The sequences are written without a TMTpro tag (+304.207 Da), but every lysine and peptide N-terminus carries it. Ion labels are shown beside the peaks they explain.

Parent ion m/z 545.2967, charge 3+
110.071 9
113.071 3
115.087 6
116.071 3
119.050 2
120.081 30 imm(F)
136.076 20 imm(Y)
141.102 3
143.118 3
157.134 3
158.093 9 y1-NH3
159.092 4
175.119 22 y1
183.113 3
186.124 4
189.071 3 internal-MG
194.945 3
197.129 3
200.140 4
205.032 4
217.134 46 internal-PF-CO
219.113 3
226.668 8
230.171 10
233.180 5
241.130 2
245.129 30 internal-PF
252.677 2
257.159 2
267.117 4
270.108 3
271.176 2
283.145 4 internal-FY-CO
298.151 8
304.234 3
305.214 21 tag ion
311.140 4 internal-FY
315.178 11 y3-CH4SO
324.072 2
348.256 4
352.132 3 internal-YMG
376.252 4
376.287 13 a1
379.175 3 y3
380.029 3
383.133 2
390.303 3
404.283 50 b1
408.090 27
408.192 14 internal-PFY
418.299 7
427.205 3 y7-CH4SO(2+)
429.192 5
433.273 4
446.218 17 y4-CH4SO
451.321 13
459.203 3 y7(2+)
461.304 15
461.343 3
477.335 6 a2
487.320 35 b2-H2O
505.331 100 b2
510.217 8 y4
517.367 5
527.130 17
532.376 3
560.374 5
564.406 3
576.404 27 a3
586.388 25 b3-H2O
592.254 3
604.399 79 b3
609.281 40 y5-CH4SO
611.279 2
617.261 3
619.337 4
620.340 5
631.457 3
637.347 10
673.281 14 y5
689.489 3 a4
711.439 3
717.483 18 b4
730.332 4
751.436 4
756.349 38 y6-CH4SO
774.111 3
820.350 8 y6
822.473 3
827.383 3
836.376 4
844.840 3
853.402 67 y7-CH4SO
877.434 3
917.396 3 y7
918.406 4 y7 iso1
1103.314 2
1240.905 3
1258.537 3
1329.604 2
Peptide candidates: {"VTVIPFYMGM(ox)R": "probable, 90%", "VTVIPFYM(ox)GMR": "outside chance, 10%"}
Elemental formula: C69[13C]7H121N15[15N]2O18S2
Monoisotopic mass: 1632.8692 Da
Intensity explained: 72%
Backbone bonds with an ion: 9 of 10
Protein's organism: Homo sapiens
Precursor neutral mass: 1632.868 Da

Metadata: Organism: Homo sapiens. Sample conditions: strain: LNCaP; material: nuclear lysate. Cleavage enzyme: trypsin. Setup: Orbitrap Exploris 480, HCD.